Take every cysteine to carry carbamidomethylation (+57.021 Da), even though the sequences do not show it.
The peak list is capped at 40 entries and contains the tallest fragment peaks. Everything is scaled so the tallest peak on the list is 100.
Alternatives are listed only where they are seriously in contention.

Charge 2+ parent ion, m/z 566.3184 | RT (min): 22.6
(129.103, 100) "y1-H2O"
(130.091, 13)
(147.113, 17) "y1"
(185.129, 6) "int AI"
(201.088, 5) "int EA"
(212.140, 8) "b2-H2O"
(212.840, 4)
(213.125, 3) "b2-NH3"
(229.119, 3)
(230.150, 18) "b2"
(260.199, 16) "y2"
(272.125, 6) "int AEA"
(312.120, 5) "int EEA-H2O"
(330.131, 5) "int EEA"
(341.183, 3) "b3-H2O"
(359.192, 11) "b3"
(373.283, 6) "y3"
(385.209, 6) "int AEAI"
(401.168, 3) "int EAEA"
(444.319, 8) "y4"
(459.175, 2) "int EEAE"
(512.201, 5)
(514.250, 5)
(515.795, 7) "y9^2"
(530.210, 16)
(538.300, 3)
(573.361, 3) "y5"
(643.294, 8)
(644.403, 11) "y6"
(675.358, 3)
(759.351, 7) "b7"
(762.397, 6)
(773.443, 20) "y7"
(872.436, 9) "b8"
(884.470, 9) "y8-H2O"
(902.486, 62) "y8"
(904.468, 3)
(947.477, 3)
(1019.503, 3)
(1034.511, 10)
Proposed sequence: TKEEAEAIIK (secure)
PTMs: none | Elemental formula: C49H86N12O18 | Monoisotopic mass: 1130.6183 Da | Precursor mass error: +3.5 ppm | Cleavages seen: 9 of 9 | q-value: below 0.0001 | Species: Brucella abortus | Measured neutral mass: 1130.622 Da | Residues whose order the peaks leave open: none

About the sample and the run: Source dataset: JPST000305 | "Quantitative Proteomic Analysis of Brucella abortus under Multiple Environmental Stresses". The sample was sourced from Brucella abortus. Recorded for this sample: strain: 104-M; material: cells. Digestion protease: trypsin. Mass spectrometer used: Q Exactive.